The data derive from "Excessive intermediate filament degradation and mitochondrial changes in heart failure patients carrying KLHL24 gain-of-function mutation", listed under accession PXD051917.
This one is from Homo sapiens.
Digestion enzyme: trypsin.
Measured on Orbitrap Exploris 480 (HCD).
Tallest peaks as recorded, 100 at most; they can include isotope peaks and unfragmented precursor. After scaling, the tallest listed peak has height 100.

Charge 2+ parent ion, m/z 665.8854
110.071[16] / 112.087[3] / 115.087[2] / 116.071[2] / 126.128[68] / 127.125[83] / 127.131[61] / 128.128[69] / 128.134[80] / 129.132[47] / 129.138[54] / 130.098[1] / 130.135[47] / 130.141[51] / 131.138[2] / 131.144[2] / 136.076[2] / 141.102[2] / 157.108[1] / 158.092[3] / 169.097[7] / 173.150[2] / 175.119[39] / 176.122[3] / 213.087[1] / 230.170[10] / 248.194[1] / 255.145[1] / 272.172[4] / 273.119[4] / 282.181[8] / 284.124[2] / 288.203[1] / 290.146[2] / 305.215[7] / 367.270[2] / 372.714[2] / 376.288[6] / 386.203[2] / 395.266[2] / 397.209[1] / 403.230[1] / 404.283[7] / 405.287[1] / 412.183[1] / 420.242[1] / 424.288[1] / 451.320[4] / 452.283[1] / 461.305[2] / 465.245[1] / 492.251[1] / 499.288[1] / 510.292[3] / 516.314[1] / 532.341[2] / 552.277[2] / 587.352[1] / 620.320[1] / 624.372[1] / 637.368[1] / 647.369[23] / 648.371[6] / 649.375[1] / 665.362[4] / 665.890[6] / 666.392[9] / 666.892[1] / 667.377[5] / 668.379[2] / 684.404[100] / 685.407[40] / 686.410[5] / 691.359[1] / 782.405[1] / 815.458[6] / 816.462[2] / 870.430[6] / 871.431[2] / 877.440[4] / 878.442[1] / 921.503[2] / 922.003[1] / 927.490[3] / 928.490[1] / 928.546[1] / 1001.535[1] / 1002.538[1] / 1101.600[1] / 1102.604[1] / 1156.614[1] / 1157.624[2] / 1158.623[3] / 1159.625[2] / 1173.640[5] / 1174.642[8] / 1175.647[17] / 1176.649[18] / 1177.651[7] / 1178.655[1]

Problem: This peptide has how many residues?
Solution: Its length is 10 residues.

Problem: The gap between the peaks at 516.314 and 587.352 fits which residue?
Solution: Delta = 71.038; match: alanine (A) (residue mass 71.037).

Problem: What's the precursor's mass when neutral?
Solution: Take the m/z, subtract 1.00728, multiply what remains by 2, and you get 1329.756 Da.

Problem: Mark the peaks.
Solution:
- 112.09: Imm-R-NH3
- 126.13: reporter
- 127.13: reporter
- 127.13: reporter
- 128.13: reporter
- 128.13: reporter
- 129.13: reporter
- 129.14: reporter
- 130.14: reporter
- 130.14: reporter
- 131.14: reporter
- 131.14: reporter
- 141.10: internal PA-CO
- 157.11: y1-H2O
- 158.09: y1-NH3
- 169.10: internal PA
- 175.12: y1
- 176.12: y1 isotope
- 213.09: internal DP
- 273.12: y2-NH3
- 282.18: internal PAL
- 284.12: internal ADP
- 290.15: y2
- 305.22: cleaved tag
- 376.29: a1
- 386.20: y3-NH3
- 395.27: internal PALL
- 397.21: internal DPAL
- 403.23: y3
- 404.28: b1
- 405.29: b1 isotope
- 461.31: b2
- 499.29: y4-NH3
- 510.29: internal PALLD
- 516.31: y4
- 532.34: b3
- 587.35: y5
- 647.37: b4
- 648.37: b4 isotope
- 649.38: b4 2nd isotope
- 665.89: precursor 2+
- 666.39: precursor 2+ isotope
- 666.89: precursor 2+ 2nd isotope
- 684.40: y6
- 685.41: y6 isotope
- 686.41: y6 2nd isotope
- 782.41: y7-NH3
- 815.46: b6
- 816.46: b6 isotope
- 927.49: y9
- 928.49: y9 isotope
- 928.55: b7

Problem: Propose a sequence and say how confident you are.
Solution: (tmtpro)-VGADPALLDR
Confidence in the match: confident

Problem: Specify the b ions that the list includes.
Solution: b1, b2, b3, b4, b6 and b7.